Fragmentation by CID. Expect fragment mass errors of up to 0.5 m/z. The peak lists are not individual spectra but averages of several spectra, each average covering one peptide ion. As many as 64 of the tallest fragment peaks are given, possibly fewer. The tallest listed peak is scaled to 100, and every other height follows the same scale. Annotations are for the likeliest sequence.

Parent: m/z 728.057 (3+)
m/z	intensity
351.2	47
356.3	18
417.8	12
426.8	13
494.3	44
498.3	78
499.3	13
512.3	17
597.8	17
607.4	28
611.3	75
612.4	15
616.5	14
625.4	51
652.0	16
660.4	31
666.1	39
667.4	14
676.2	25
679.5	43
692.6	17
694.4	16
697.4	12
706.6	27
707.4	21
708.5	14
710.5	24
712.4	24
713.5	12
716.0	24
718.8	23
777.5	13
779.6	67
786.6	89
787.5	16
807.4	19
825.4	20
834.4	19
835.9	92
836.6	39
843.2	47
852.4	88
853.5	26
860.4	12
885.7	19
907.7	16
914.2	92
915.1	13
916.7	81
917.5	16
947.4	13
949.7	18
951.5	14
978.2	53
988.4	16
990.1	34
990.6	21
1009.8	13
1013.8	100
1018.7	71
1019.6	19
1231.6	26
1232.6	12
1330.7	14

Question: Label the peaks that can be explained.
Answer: 351.2 is y3 +FGK | 498.3 is y4 +M(ox) | 611.3 is y5 +L | 852.4 is y7 +QL | 426.8 is y7^2 | 951.5 is y8 +V | 597.8 is y10^2 +DQ | 679.5 is y11^2 +Y | 779.6 is y13^2 +SI | 835.9 is y14^2 +L | 885.7 is y15^2 +V | 914.2 is y16^2 +G | 949.7 is y17^2 +A | 978.2 is y18^2 +G | 1013.8 is y19^2 +A | 356.3 is b5 | 512.3 is b7 +GV | 625.4 is b8 +L | 712.4 is b9 +S | 825.4 is b10 +I | 988.4 is b11 +Y | 1231.6 is b13 +DQ | 616.5 is b13^2 | 1330.7 is b14 +V | 666.1 is b14^2 | 786.6 is b16^2 +QL | 843.2 is b17^2 +L | 916.7 is b18^2 +M(ox) | 990.1 is b19^2 +F | 1018.7 is b20^2 +G | 494.3 is b7-18 | 694.4 is b9-18 | 777.5 is b16-18^2 | 907.7 is b18-18^2 | 607.4 is b13-18^2 or b8-18 | 499.3 is y4 iso1 | 612.4 is y5 iso1 | 713.5 is b9 iso1 | 853.5 is y7 iso1 | 1232.6 is b13 iso1

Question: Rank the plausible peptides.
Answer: GVAGAGVLSIYDQVQLLM(ox)FGK
Assignment confidence: 99%

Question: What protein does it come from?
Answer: ADP,ATP carrier protein (anc1, Q09188), residues 300 to 320.

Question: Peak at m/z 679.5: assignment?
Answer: You are looking at y11^2 at m/z 679.5, which corresponds to the last 11 residues (YDQVQLLMFGK), charge 2+.

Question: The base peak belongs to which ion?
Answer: At m/z 1013.8: y19^2, corresponding to the last 19 residues (AGAGVLSIYDQVQLLMFGK), charge 2+.

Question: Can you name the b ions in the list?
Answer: b5, b7, b8, b9, b10, b11, b13, b14, b16, b17, b18, b19 and b20.